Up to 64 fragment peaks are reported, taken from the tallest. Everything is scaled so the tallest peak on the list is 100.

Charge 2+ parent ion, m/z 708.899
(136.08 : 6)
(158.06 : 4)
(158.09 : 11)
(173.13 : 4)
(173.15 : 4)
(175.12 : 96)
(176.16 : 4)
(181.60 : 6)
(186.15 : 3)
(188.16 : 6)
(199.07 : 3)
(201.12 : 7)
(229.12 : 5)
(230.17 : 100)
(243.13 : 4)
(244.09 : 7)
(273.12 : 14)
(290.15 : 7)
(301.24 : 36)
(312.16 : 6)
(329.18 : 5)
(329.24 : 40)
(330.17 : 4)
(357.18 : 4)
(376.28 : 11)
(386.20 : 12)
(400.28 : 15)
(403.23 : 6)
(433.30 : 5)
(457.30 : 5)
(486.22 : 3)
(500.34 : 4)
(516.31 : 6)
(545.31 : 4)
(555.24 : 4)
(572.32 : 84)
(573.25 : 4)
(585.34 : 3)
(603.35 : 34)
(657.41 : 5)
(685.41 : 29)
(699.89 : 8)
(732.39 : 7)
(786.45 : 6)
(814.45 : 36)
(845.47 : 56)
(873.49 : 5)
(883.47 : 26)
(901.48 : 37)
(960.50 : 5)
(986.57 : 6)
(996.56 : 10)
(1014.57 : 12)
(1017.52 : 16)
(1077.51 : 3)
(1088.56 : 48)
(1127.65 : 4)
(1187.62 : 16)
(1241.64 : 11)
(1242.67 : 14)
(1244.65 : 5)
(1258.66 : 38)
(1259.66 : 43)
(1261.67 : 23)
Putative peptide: (+229.16)-VAGDIESLLDR, probability 99%
Molecular formula: C58[13C]4H106N15[15N]O21
Theoretical neutral mass: 1415.7823 Da
Intensity explained: 80%
Backbone bonds with an ion: 10 of 10
Species: Rattus norvegicus
Measured neutral mass: 1415.783 Da
Residues the ladder does not order: none
What each peak is: 158.09: y1-17 | 173.13: int. SL-28 | 175.12: y1 | 201.12: int. SL | 229.12: int. DI | 230.17: intact tag | 243.13: int. IE | 244.09: int. AGD | 273.12: y2-17 | 290.15: y2 | 301.24: a1 | 312.16: int. IES-18 | 329.24: b1 | 330.17: int. IES | 357.18: int. AGDI | 386.20: y3-17 | 400.28: b2 | 403.23: y3 | 457.30: b3 | 516.31: y4 | 572.32: b4 | 585.34: y5-18 | 603.35: y5 | 657.41: a5 | 685.41: b5 | 699.89: parent-18^2+ | 732.39: y6 | 786.45: a6 | 814.45: b6 | 845.47: y7 | 873.49: a7 | 883.47: b7-18 | 901.48: b7 | 960.50: y8 | 986.57: a8 | 996.56: b8-18 | 1014.57: b8 | 1017.52: y9 | 1088.56: y10 | 1127.65: b9 | 1242.67: b10

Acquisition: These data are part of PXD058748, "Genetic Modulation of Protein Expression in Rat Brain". The sample comes from Rattus norvegicus. Sample details: material: whole brain. Digestion: trypsin. The measurements used Orbitrap Fusion as the mass spectrometer and HCD for fragmentation.